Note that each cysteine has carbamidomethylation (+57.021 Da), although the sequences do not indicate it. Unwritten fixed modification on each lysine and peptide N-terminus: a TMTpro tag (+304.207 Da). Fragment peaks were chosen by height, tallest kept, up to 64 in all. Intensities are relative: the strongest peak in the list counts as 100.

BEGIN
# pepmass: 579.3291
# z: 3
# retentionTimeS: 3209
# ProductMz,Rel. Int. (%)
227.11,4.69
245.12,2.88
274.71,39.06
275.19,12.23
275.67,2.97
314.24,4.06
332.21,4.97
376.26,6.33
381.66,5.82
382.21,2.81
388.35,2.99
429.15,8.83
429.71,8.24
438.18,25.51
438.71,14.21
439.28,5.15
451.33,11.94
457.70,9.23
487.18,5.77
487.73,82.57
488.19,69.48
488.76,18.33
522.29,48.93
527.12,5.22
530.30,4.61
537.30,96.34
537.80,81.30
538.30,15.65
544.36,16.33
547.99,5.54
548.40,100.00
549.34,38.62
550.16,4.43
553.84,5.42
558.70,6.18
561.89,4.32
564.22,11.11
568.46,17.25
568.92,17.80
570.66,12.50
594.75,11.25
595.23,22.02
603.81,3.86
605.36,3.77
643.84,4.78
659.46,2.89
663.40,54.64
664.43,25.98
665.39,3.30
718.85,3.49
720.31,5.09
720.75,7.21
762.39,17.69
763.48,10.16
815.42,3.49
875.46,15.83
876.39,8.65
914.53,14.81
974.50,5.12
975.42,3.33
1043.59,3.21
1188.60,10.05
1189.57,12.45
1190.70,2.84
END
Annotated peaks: y2^2+ = 274.71 | y3^2+ = 332.21 | b1 = 376.26 | b6-H2O^2+ = 429.15 | b6^2+ = 438.18 | y1 = 451.33 | b7^2+ = 487.73 | b8^2+ = 537.30 | b3 = 544.36 | y2 = 548.40 | y2 iso1 = 549.34 | b9^2+ = 595.23 | b4 = 659.46 | y3 = 663.40 | y3 iso1 = 664.43 | y4 = 762.39 | y4 iso1 = 763.48 | b6 = 875.46 | b6 iso1 = 876.39 | b7 = 974.50 | b7 iso1 = 975.42 | b9 = 1188.60
Call: APADSEVVDPK
Confidence: 99%
Runners-up: none in contention
Calculated monoisotopic mass: 1734.9649 Da
Precursor error: +0.3 ppm
Intensity explained: 55%
Cleavages seen: 8 of 10
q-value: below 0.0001
Protein: Putative lipoprotein (KY5_5303, A0A291QF37)
Species: Streptomyces formicae

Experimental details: Organism(s): Streptomyces formicae. Conditions of this sample: material: whole-cell biomass; medium: SFM agar; time: 5 days growth. Protease for the digest: trypsin. The measurements used Orbitrap Eclipse as the mass spectrometer and CID for fragmentation. Fragment m/z values are accurate only to about 0.5.